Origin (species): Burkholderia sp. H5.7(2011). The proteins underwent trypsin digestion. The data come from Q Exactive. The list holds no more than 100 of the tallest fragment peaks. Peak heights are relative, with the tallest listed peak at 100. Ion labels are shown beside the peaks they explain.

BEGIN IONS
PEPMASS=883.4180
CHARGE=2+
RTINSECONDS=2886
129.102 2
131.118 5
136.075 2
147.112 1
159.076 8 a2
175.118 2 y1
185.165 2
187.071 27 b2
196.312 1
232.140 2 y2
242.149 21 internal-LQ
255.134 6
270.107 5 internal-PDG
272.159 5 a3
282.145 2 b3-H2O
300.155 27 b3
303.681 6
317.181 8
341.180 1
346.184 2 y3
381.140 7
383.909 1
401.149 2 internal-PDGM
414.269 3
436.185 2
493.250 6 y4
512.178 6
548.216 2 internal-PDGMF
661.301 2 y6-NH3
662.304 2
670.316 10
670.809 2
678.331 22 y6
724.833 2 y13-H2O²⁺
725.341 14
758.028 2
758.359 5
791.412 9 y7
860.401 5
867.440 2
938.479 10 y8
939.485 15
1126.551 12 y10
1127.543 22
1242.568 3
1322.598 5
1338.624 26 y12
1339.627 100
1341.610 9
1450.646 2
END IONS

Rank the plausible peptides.
DALQPDGMFIGQFNGR (prob. 99%)

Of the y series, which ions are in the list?
y1, y2, y3, y4, y6, y7, y8, y10 and y12.